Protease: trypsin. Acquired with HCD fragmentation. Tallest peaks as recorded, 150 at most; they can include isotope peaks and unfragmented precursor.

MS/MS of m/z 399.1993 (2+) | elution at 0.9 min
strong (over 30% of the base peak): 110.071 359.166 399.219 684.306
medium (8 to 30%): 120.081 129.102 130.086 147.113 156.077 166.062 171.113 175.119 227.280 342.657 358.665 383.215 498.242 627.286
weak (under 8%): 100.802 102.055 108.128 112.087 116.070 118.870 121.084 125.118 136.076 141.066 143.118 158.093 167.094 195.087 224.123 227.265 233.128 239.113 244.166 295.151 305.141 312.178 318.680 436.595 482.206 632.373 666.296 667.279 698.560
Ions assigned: 684.306 y6+ | 110.071 H immonium | 175.119 y1+ | 383.215 y3+ | 498.242 y4+ | 342.657 y6++ | 171.113 b2+ | 627.286 y5+ | 102.055 E immonium | 305.141 y5-H2O++ | 295.151 y2-NH3+ | 312.178 y2+ | 667.279 y6-NH3+ | 666.296 y6-H2O+ | 112.087 R-NH3 immonium | 143.118 a2+ | 158.093 y1-NH3+
Ranking:
1. IGEDAHR, near certain
Calculated mass: 796.3828 Da; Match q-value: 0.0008; Observed mass: 796.384 Da; Order taken from the database: none